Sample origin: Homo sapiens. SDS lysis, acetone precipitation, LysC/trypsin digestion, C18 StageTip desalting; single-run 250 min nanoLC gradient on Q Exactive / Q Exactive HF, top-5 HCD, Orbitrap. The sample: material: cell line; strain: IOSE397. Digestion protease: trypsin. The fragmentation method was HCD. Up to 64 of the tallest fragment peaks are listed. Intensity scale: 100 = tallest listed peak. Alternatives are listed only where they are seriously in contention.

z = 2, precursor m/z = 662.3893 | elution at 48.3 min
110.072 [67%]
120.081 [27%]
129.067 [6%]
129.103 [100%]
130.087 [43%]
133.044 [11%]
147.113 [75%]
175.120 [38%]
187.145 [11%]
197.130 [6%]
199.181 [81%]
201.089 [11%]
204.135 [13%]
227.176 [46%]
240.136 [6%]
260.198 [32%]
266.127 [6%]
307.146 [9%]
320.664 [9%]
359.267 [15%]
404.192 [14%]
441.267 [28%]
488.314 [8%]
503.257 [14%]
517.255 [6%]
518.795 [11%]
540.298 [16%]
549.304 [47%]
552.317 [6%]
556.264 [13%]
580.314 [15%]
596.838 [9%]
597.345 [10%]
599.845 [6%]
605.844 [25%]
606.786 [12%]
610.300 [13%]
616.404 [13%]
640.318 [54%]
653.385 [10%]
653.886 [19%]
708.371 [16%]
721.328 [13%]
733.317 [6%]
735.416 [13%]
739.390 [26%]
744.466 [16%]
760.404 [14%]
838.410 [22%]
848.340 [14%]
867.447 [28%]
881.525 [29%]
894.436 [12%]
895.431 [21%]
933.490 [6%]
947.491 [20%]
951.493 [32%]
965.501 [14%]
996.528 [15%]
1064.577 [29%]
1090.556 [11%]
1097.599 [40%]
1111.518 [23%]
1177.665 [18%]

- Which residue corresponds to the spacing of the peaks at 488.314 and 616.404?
  That is a gap of 128.090, so it matches lysine (K) (residue mass 128.095).

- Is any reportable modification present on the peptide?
  Negative.

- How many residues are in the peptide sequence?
  A total of 11 residues.

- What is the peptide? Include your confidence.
  #1 ILTDHQKEVLK, probability 99%

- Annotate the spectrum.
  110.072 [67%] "Imm-H"
120.081 [27%] "none"
129.067 [6%] "none"
129.103 [100%] "y1-H2O"
130.087 [43%] "y1-NH3"
133.044 [11%] "none"
147.113 [75%] "y1"
175.120 [38%] "none"
187.145 [11%] "none"
197.130 [6%] "none"
199.181 [81%] "a2"
201.089 [11%] "none"
204.135 [13%] "none"
227.176 [46%] "b2"
240.136 [6%] "none"
260.198 [32%] "y2"
266.127 [6%] "internal-HQ"
307.146 [9%] "none"
320.664 [9%] "none"
359.267 [15%] "y3"
404.192 [14%] "none"
441.267 [28%] "y7^2"
488.314 [8%] "y4"
503.257 [14%] "none"
517.255 [6%] "none"
518.795 [11%] "none"
540.298 [16%] "y9-H2O^2"
549.304 [47%] "y9^2"
552.317 [6%] "a5"
556.264 [13%] "none"
580.314 [15%] "b5"
596.838 [9%] "y10-H2O^2"
597.345 [10%] "y10-H2O^2+i"
599.845 [6%] "none"
605.844 [25%] "y10^2"
606.786 [12%] "none"
610.300 [13%] "none"
616.404 [13%] "y5"
640.318 [54%] "none"
653.385 [10%] "precursor-H2O^2"
653.886 [19%] "none"
708.371 [16%] "b6"
721.328 [13%] "none"
733.317 [6%] "none"
735.416 [13%] "none"
739.390 [26%] "none"
744.466 [16%] "y6"
760.404 [14%] "none"
838.410 [22%] "none"
848.340 [14%] "none"
867.447 [28%] "none"
881.525 [29%] "y7"
894.436 [12%] "none"
895.431 [21%] "none"
933.490 [6%] "none"
947.491 [20%] "b8-H2O"
951.493 [32%] "none"
965.501 [14%] "b8"
996.528 [15%] "none"
1064.577 [29%] "b9"
1090.556 [11%] "none"
1097.599 [40%] "y9"
1111.518 [23%] "none"
1177.665 [18%] "b10"
Likely interfering peptide: LTDEGAVHVNDR (2+, m/z 663.33): y1 175.120, y3 404.192, y4 503.257, y5 640.318, y6 739.390, y8 867.447, y10 1111.518